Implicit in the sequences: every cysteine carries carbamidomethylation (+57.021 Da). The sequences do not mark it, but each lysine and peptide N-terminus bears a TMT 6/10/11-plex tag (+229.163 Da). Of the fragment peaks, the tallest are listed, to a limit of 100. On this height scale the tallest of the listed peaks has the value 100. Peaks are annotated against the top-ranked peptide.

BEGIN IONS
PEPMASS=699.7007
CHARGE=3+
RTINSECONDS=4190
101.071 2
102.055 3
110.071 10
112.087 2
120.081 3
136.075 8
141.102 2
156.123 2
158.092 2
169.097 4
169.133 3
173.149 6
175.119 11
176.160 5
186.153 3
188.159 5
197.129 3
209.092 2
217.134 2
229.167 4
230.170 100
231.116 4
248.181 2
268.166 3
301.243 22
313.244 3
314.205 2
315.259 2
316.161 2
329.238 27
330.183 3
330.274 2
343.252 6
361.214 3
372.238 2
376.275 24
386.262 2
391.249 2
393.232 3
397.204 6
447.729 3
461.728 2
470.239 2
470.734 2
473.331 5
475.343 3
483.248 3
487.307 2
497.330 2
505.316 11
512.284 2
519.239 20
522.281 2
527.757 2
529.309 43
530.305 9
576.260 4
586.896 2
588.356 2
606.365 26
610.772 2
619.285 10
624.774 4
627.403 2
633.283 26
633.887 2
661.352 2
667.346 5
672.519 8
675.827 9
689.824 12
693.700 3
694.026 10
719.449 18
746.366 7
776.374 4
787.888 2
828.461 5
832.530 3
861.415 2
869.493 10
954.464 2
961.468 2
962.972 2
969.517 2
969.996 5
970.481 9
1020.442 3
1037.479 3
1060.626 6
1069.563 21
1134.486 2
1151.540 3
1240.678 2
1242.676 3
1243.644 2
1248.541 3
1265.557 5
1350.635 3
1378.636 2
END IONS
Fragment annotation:
ion	m/z
Imm-E	102.055
Imm-R-NH3	112.087
Imm-Y	136.075
cleaved tag	230.170
y1	376.275
b1	393.232
b4^2+	397.204
b5^2+	461.728
y2-H2O	487.307
y2	505.316
b6^2+	519.239
b2	522.281
b7^2+	576.260
y3-H2O	588.356
y3	606.365
b8-NH3^2+	624.774
b8^2+	633.283
b3-NH3	661.352
b9^2+	689.824
precursor-H2O^3+	693.700
precursor-NH3^3+	694.026
y4	719.449
b10^2+	746.366
b4-NH3	776.374
b11-H2O^2+	787.888
y5	832.530
b12^2+	861.415
b6-NH3	1020.442
b6	1037.479
y7	1060.626
b7-NH3	1134.486
b8-NH3	1248.541
b8	1265.557
b9	1378.636
Best hit: YERDEDNNLLTEK
Confidence in the match: 0.99
Also possible: n/a
Chemical formula: C84[13C]8H147N21[15N]2O32
Calculated monoisotopic mass: 2096.0792 Da
Mass error: +0.5 ppm
Backbone bonds with an ion: 11 of 12
Protein: SPARC (SPARC, A0A8C0QBE3)
Neutral mass: 2096.080 Da

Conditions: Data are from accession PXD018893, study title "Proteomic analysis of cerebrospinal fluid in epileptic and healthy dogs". Sampled organism(s): Canis lupus familiaris. CSF proteins (35 µg) reduced, alkylated, acetone-precipitated, trypsin-digested, TMT sixplex labelled with pooled internal standard; nanoLC on 50 cm PepMap C18, 120 min gradient, Q Exactive Plus positive mode DDA Top8 with HCD. Sample details: material: cerebrospinal fluid. Peptides were generated by digestion with trypsin. MS used: Q Exactive Plus.